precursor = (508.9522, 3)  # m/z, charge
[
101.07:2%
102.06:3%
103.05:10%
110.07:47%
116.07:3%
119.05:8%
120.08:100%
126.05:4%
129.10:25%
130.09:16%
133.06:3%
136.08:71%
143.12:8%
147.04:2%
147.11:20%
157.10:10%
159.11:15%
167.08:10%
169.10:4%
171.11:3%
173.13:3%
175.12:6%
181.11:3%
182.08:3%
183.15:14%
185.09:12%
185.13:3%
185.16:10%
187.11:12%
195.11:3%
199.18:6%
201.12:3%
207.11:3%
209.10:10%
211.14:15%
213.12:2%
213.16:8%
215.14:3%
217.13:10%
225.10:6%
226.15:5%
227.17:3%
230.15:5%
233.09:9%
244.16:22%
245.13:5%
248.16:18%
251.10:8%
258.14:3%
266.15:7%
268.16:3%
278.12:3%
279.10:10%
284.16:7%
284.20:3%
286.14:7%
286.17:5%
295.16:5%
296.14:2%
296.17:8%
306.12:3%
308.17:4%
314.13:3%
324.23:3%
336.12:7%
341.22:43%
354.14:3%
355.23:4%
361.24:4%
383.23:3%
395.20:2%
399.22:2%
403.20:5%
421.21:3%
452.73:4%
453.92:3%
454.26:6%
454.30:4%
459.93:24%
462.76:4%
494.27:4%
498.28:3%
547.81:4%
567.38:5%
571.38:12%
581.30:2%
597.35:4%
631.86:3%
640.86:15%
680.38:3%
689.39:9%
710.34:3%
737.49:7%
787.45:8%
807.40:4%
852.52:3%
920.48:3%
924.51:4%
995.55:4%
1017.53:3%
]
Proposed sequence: FPSVVAHSEPLITK
Match confidence: very strong
Elemental formula: C71H113N17O20
Calculated monoisotopic mass: 1523.8348 Da
Explained intensity: 46%
Bonds covered: 11 of 13
Protein match: Ribosomal protein (bma-rpl-1, A0A0J9Y0D6)
Protein's organism: Brugia malayi
Precursor neutral mass: 1523.835 Da
Stretches of unproven order: S8-E9, P10-L11
Ion assignments: y1 (147.11) | y2 (248.16) | y3 (361.24) | y5 (571.38) | y7 (787.45) | y8 (924.51) | y8++ (462.76) | y9 (995.55) | y9++ (498.28) | y10++ (547.81) | y11++ (597.35) | y12++ (640.86) | y13++ (689.39) | y13+++ (459.93) | b2 (245.13) | y1-H2O (129.10) | y1-NH3 (130.09) | y2-H2O (230.15) | y2-NH3++ (116.07) | y12-H2O++ (631.86) | y13-H2O++ (680.38) | a2 (217.13) | internal PSV-H2O (266.15) | internal SVV-H2O (268.16) | internal AHS-H2O (278.12) | internal PSV (284.16) | internal SVV (286.17) | internal AHS (296.14) | internal VAH (308.17) | internal SEP (314.13) | internal PLI (324.23) | internal HSE (354.14) | internal PSVV (383.23) | internal VAHS (395.20) | internal PSVVA (454.26) | E immonium (102.06) | H immonium (110.07) | F immonium (120.08)

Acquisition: Source organism: Brugia malayi. Conditions of this sample: material: microfilariae; time: microfilariae; treatment: PNGase F deglycosylation in 18O water; extract: total tryptic peptides (no enrichment). The protease here was trypsin. Setup: Q Exactive, HCD.